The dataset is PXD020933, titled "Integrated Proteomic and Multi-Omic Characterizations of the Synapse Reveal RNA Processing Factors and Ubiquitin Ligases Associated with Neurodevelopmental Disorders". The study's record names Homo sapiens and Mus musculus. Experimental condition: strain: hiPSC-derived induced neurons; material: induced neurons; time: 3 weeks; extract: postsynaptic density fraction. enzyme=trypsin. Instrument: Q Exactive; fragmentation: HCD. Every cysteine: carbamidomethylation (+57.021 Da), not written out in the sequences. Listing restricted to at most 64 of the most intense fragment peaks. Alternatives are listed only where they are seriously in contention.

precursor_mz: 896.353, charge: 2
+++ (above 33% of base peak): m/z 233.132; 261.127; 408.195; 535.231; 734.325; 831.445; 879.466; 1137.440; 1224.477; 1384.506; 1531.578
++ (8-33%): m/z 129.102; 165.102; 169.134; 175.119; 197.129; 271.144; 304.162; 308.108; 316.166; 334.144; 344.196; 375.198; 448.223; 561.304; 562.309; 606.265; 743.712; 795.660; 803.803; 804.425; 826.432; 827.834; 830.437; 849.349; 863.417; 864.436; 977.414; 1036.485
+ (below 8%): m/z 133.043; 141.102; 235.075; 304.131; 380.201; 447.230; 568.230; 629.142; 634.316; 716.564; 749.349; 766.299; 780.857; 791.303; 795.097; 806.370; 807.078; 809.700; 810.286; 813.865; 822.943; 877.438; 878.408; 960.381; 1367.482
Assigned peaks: 175.12 y1 | 304.16 y2 | 375.20 y3 | 535.23 y4 | 606.27 y5 | 734.33 y6 | 849.35 y7 | 977.41 y8 | 1137.44 y9 | 1224.48 y10 | 1384.51 y11 | 1531.58 y12 | 766.30 y12^2 | 261.13 b2 | 408.20 b3 | 568.23 b4 | 960.38 y8-NH3 | 1367.48 y11-NH3 | 197.13 b2-CH4SO | 344.20 b3-CH4SO | 233.13 a2 | 380.20 a3 | 308.11 internal FC | 133.04 C(cam) immonium
Hits:
1. M(+15.99)LFCSCQDQACAER, 0.99
Formula: C69H110N22O26S4; Theoretical neutral mass: 1790.6844 Da; Cleavages seen: 12 of 13; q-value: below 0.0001; Stretches of unproven order: M1-L2